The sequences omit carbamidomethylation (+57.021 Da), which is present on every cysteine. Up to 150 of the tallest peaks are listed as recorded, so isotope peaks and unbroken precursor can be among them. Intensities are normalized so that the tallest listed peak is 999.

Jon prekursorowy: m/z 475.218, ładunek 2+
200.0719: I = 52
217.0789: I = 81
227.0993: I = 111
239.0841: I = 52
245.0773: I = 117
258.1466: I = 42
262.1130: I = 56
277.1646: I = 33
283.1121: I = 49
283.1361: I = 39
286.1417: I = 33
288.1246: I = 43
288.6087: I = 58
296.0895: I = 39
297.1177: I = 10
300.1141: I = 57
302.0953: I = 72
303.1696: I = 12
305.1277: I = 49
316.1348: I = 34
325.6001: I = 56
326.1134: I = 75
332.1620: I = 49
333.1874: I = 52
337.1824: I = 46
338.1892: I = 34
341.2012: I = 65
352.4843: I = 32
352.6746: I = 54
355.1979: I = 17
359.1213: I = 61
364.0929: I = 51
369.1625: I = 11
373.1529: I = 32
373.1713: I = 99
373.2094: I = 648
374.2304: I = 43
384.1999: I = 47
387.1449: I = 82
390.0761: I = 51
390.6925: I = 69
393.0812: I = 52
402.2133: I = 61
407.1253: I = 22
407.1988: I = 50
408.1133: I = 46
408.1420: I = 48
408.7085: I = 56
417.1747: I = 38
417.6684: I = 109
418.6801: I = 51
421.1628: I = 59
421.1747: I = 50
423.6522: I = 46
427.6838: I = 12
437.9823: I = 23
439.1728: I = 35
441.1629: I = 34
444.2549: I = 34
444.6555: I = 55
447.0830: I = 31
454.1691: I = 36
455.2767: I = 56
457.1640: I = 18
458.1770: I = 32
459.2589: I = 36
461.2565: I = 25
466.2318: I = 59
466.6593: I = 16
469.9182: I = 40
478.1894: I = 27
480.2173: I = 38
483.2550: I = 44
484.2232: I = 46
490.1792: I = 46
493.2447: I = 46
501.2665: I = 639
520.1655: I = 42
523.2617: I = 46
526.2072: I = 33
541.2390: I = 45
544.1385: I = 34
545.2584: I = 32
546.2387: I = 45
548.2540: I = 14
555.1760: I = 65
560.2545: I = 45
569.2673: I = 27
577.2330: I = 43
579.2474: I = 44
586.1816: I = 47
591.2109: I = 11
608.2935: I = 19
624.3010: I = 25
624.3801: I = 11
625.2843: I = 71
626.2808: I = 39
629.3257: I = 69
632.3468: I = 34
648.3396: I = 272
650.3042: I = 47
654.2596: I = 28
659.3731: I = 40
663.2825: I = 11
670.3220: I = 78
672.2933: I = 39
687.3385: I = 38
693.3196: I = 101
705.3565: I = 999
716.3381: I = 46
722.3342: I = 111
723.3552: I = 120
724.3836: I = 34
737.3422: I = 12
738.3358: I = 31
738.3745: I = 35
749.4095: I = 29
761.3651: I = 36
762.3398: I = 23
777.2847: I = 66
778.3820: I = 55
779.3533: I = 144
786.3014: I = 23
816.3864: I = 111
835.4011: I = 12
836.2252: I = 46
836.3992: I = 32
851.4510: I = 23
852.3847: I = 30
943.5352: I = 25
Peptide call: DEGFGAPEK
Match probability: 99%
Also possible: n/a
Formula: C41H60N10O16 | Monoisotopic mass: 948.4189 Da | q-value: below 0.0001 | Protein match: Cysteine--tRNA ligase (cysS, Q57E65) | Protein positions: 377-385
Ion assignments: 217.0789 (a2) | 245.0773 (b2) | 258.1466 (y2-H2O) | 302.0953 (b3) | 355.1979 (y3-H2O) | 373.2094 (y3) | 483.2550 (y5-H2O) | 501.2665 (y5) | 577.2330 (b6) | 648.3396 (y6) | 687.3385 (y7-H2O) | 705.3565 (y7) | 816.3864 (y8-H2O)

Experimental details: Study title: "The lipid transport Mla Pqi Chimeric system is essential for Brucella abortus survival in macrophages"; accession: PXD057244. In terms of species, the sample is from Brucella abortus. Conditions of this sample: material: cell lysate; extract: Strep-tag affinity pull-down of MpcA (MagStrep XT beads). The protease here was trypsin. Acquired on timsTOF Pro.